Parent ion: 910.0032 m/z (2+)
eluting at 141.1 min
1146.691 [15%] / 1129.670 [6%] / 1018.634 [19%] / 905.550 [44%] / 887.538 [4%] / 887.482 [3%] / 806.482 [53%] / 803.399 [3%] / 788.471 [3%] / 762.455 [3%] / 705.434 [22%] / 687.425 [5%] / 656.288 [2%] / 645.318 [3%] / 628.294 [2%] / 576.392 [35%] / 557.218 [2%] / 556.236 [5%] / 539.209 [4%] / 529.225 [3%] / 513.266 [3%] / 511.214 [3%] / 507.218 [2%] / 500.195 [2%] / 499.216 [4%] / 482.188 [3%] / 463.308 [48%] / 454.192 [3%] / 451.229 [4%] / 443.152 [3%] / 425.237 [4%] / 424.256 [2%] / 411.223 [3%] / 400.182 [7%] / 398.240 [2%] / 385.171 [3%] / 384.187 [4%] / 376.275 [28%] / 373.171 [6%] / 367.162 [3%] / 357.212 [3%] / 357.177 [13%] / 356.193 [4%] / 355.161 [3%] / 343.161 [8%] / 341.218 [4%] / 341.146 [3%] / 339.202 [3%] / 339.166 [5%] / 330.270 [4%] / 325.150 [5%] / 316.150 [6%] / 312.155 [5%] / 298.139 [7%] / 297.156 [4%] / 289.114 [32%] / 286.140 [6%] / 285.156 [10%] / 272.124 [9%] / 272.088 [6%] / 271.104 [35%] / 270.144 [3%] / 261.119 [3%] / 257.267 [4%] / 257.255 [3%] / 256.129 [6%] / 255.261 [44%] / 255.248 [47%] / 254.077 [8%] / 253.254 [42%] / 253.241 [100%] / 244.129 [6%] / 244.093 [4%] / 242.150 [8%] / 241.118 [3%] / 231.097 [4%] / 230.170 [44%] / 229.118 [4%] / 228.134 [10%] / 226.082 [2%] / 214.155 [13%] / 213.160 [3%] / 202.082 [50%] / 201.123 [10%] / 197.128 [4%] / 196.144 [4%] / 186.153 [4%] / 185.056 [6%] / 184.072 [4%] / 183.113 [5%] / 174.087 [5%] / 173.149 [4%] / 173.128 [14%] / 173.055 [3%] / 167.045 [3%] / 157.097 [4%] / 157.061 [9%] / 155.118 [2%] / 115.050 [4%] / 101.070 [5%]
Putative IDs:
1. SNSLDGVQIVTELSK(tmt)	very high
Monoisotopic mass: 1817.9937 Da | Precursor mass error: -1.0 ppm | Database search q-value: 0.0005 | Protein match: Vitellogenin (MGAL_10B083961, A0A8B6F3S5) | Protein positions: 1634-1648 | Taxon: Mytilus galloprovincialis
Peaks accounted for:
- 101.070: Imm-Q
- 157.097: internal GV
- 173.055: internal DG
- 173.128: internal SL-CO
- 174.087: a2
- 183.113: internal SL-H2O
- 184.072: b2-H2O
- 185.056: b2-NH3
- 201.123: internal SL
- 202.082: b2
- 213.160: internal IV
- 214.155: internal QI-CO
- 228.134: internal VQ
- 229.118: internal LD
- 230.170: cleaved tag
- 231.097: internal TE
- 242.150: internal QI
- 261.119: a3
- 271.104: b3-H2O
- 272.088: b3-NH3
- 272.124: internal DGV
- 285.156: internal GVQ
- 286.140: internal LDG
- 289.114: b3
- 298.139: internal SLD-H2O
- 316.150: internal SLD
- 341.218: internal VQI
- 373.171: internal SLDG
- 376.275: y1
- 384.187: b4-H2O
- 385.171: b4-NH3
- 398.240: internal GVQI
- 400.182: internal DGVQ
- 463.308: y2
- 499.216: b5-H2O
- 500.195: b5-NH3
- 556.236: b6-H2O
- 557.218: b6-NH3
- 576.392: y3
- 656.288: b7-NH3
- 687.425: y4-H2O
- 705.434: y4
- 788.471: y5-H2O
- 806.482: y5
- 887.538: y6-H2O
- 905.550: y6
- 1018.634: y7
- 1129.670: y8-NH3
- 1146.691: y8

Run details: In terms of species, the sample is from Mytilus galloprovincialis. Experimental condition: material: oocytes; multiplexed conditions: seawater control, DMSO 1.5 M, ethylene glycol 1.5 M, each cryoprotectant with flash freezing or monitored slow freezing; fraction: 3. Digested with trypsin. Spectra from LTQ Orbitrap Elite.